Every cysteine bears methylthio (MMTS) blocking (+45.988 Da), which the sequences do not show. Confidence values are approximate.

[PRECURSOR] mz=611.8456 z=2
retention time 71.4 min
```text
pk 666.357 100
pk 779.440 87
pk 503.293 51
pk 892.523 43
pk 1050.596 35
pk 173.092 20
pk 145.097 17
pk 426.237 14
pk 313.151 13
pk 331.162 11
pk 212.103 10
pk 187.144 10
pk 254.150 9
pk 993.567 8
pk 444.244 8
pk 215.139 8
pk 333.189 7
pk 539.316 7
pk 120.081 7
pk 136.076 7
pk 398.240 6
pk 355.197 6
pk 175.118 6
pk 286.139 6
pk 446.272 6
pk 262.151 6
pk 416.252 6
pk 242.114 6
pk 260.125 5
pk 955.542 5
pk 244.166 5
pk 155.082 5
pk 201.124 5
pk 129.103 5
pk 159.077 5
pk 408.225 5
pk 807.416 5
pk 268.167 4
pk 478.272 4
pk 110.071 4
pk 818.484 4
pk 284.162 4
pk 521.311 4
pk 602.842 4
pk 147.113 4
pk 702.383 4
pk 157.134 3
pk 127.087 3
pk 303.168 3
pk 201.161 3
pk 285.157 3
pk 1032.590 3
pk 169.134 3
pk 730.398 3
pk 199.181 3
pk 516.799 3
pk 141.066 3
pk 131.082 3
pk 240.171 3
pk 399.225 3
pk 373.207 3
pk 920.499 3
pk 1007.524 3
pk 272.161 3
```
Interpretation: ATGTLLYGLASR
Confidence in the match: 0.99
PTMs: none | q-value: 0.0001 | Source protein: Glutamine--tRNA ligase (Qars1, Q66H61) | Location: 51-62 | Neutral mass: 1221.677 Da | Residues whose order the peaks leave open: A1-T2
Annotated peaks:
131.082 TG-CO internal
136.076 Imm-Y
141.066 TG-H2O internal
145.097 a2
155.082 b2-H2O
159.077 TG internal
173.092 b2
175.118 y1
187.144 TL-CO internal
212.103 b3-H2O
215.139 TL internal
242.114 TGT-H2O internal
254.150 GTL-H2O internal
260.125 TGT internal
262.151 y2
272.161 GTL internal
303.168 a4
313.151 b4-H2O
331.162 b4
333.189 y3
373.207 TGTL internal
416.252 a5
426.237 b5-H2O
444.244 b5
446.272 y4
503.293 y5
516.799 y10-H2O++
539.316 b6-H2O
602.842 precursor-H2O++
666.357 y6
702.383 b7-H2O
779.440 y7
892.523 y8
993.567 y9
1032.590 y10-H2O
1050.596 y10

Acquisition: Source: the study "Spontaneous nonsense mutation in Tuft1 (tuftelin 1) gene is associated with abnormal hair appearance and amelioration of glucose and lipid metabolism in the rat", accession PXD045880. Biological source: Rattus norvegicus. The sample: strain: BXH6 recombinant inbred; material: liver; genotype: Tuft1 nonsense mutant. The digest was prepared with trypsin. Acquisition: HCD on Orbitrap Exploris 480.